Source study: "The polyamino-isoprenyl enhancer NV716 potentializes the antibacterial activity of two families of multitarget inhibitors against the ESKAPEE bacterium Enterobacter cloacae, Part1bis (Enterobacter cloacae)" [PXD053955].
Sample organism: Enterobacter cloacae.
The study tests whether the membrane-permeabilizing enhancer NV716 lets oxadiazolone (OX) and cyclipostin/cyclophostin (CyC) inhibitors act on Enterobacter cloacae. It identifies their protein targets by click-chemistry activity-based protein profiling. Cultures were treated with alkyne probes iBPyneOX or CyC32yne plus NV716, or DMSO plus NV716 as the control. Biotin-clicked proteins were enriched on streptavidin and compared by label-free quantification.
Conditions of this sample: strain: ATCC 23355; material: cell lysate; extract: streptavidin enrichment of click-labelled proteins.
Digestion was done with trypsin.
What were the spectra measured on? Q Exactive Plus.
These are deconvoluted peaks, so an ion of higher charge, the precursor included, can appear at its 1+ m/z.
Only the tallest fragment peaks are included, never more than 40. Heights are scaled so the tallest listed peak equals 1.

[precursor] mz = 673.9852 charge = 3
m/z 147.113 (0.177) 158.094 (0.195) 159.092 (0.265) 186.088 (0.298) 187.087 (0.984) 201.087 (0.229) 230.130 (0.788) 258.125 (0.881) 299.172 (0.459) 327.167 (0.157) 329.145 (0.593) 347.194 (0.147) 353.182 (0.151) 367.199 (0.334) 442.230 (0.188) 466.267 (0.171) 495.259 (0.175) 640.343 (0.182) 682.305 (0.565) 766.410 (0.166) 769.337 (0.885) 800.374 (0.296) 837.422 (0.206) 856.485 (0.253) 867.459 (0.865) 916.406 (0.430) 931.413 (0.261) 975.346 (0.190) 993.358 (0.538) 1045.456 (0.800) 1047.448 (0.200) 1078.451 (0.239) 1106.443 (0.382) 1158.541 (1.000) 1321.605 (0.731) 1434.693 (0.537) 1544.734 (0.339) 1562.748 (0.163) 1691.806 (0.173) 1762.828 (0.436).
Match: AWAEQLYLNMC(cam)HEVQK
Est. probability: 0.99
Mods: carbamidomethylation on C11
Monoisotopic mass: 2018.9343 Da
Precursor mass error: -0.2 ppm
Intensity explained: 50%
Backbone bonds with an ion: 11 of 15
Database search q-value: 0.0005
Order not fixed by the main ion series: A1-W2, H12-Q15
Peak annotations: y1 at 147.113, imm. W at 159.092, internal AE at 201.087, a2 at 230.130, b2 at 258.125, internal AEQ at 329.145, internal AEQL at 442.230, y5 at 640.343, y6 at 800.374, y7 at 931.413, y8 at 1045.456, y9 at 1158.541, y10 at 1321.605, y11 at 1434.693, y12-H2O at 1544.734, y12 at 1562.748, y13 at 1691.806, y14 at 1762.828